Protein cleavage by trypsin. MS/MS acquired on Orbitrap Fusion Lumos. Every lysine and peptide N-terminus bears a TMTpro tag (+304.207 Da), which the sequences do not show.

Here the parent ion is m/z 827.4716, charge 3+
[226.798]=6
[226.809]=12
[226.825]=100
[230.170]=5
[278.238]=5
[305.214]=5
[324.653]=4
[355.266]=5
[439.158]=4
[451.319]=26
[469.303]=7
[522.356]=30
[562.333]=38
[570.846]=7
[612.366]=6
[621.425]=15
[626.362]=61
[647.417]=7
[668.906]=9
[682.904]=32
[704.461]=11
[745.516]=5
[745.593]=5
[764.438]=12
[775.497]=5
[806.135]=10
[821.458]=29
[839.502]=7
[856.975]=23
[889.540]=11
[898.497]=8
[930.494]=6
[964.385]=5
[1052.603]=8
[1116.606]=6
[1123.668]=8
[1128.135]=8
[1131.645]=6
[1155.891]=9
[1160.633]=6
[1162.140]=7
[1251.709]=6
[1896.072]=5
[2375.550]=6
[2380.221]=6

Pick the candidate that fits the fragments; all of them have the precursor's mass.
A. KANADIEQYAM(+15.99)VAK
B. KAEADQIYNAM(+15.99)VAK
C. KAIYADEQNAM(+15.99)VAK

It's B: KAEADQIYNAM(+15.99)VAK. Matching the b and y ions to the spectrum gives 7 for A, 15 for B and 8 for C.

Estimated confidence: 99%
Assigned peaks: 626.362: b6^2, 562.333: b5^2, 682.904: b7^2, 522.356: y2, 821.458: b9^2, 451.319: y1, 856.975: b10^2, 621.425: y3, 764.438: b8^2, 704.461: y4-CH4SO, 889.540: y6-CH4SO, 806.135: prec-CH4SO^3, 1052.603: y7-CH4SO, 1123.668: b5, 839.502: y5, 469.303: b3^2, 930.494: b11^2, 1251.709: b6, 1116.606: y7, 775.497: y5-CH4SO, 305.214: intact tag